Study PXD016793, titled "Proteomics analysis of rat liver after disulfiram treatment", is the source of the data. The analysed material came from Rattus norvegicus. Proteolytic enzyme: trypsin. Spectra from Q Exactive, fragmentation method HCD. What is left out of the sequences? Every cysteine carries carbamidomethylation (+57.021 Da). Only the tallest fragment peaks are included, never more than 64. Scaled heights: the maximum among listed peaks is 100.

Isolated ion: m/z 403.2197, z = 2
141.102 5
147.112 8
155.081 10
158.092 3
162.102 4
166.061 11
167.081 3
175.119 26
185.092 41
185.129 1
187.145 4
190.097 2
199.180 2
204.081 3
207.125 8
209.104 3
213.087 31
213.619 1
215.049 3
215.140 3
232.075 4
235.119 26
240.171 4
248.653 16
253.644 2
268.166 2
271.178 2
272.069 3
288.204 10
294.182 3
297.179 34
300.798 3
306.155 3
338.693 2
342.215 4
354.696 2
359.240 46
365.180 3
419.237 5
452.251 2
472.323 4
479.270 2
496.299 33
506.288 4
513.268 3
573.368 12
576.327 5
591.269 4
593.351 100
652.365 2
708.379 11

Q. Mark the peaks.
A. 175.12 is y1 +R | 288.20 is y2 +L | 359.24 is y3 +A | 496.30 is y4 +H | 248.65 is y4^2 | 593.35 is y5 +P | 297.18 is y5^2 | 708.38 is y6 +D | 354.70 is y6^2 | 213.09 is b2 +PD | 158.09 is y1-NH3 | 271.18 is y2-NH3 | 342.22 is y3-NH3 | 479.27 is y4-NH3 | 576.33 is y5-NH3 | 185.09 is a2 | 185.13 is int(AL) | 207.13 is int(PH-CO) | 209.10 is int(HA) | 235.12 is int(PH) | 306.16 is int(PHA) | 419.24 is int(PHAL)

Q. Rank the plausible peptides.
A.
1) PDPHALR (very strong)

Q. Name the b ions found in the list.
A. b2.

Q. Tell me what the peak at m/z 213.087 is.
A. m/z 213.087 = b2; the first 2 residues (PD), charge 1+.

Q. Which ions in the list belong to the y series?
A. y1, y2, y3, y4, y5 and y6.